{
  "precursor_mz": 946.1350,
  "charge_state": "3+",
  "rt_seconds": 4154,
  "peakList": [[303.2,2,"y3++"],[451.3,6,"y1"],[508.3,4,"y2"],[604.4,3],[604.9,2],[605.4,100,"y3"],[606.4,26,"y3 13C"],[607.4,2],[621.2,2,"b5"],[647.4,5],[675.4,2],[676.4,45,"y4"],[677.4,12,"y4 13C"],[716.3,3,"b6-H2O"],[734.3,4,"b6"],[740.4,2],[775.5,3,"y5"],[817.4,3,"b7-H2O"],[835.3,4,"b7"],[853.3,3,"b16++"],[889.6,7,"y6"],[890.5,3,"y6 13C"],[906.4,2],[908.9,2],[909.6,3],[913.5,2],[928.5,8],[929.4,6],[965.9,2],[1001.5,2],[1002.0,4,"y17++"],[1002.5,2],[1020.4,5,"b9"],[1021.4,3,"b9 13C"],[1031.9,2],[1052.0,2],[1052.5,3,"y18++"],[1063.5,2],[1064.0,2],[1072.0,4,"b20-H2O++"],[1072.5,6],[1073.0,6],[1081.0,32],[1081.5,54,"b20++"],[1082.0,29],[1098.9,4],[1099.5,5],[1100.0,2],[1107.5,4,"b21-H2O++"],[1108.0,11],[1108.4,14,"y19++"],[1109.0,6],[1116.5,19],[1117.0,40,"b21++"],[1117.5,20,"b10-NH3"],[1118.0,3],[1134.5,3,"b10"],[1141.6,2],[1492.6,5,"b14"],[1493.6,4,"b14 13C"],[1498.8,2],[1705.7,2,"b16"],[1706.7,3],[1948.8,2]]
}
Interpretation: EEM[Oxidation]SQLTGQNSGDVNVEINVAPGK[TMTpro]
Estimated probability: 99%
Modified residues: oxidation on M3 and a TMTpro tag on K24
Formula: C111[13C]7H195N31[15N]2O45S
Calculated monoisotopic mass: 2835.3881 Da
Precursor error: -1.7 ppm
Cleavages seen: 13 of 23
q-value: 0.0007
Measured neutral mass: 2835.383 Da

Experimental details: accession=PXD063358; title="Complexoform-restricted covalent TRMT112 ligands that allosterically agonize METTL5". The sample is from Homo sapiens. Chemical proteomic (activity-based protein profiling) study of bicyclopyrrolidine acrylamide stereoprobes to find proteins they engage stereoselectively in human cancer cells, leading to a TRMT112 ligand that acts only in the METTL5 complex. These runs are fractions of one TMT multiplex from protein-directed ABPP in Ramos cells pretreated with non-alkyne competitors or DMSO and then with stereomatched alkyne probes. Experimental condition: strain: Ramos; material: cells; extract: streptavidin enrichment of probe-labelled proteins (protein-directed ABPP); method: TMT multiplex, MS3, Orbitrap; multiplexed conditions: DMSO or competitors FWG-1A, FWG-1B, FWG-2A, FWG-2B (50 µM, 3 h) followed by alkyne probes FWG-3A, FWG-3B, FWG-4A, FWG-4B (10 µM, 1 h); fraction: 04. Protein digestion was performed with trypsin. Tandem mass spectra were obtained by CID. Fragment m/z values are accurate only to about 0.5.